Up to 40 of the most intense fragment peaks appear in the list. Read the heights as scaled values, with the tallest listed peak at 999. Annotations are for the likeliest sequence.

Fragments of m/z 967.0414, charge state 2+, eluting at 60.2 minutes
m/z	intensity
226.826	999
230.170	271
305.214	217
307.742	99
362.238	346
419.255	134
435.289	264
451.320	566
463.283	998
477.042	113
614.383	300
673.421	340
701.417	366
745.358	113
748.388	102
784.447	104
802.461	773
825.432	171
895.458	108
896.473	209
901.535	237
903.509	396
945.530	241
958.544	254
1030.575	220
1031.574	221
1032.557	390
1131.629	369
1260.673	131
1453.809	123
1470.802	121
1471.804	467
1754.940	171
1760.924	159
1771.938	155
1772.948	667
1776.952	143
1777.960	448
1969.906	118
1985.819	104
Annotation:
  451.32 y1 +K[+304.2071]
  614.38 y2 +Y
  701.42 y3 +S
  903.51 y5 +TT
  1032.56 y6 +E
  1260.67 y8 +EV
  1470.80 y10 +PI
  362.24 b1 +[+304.2071]-G
  463.28 b2 +T
  673.42 b4 +PI
  802.46 b5 +E
  901.54 b6 +V
  1030.58 b7 +E
  1131.63 b8 +T
  784.45 b5-18
  435.29 a2
  958.54 precursor-17^2
  305.21 cleaved tag
  1031.57 b7+i
Best hit: [+304.2071]-GTPIEVETTSYK[+304.2071]
Estimated confidence: 99%
Elemental formula: C74[13C]14H143N15[15N]4O28
Bond coverage: 10 of 11
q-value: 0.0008
Protein match: Major outer membrane protein (Bd0427, Q6MQN4)
Protein's organism: Bdellovibrio bacteriovorus
Neutral mass: 1932.068 Da
Specificity: one end was not made by the enzyme

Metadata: Digestion of the proteins employed trypsin. For these measurements the instrument was Orbitrap Fusion Lumos.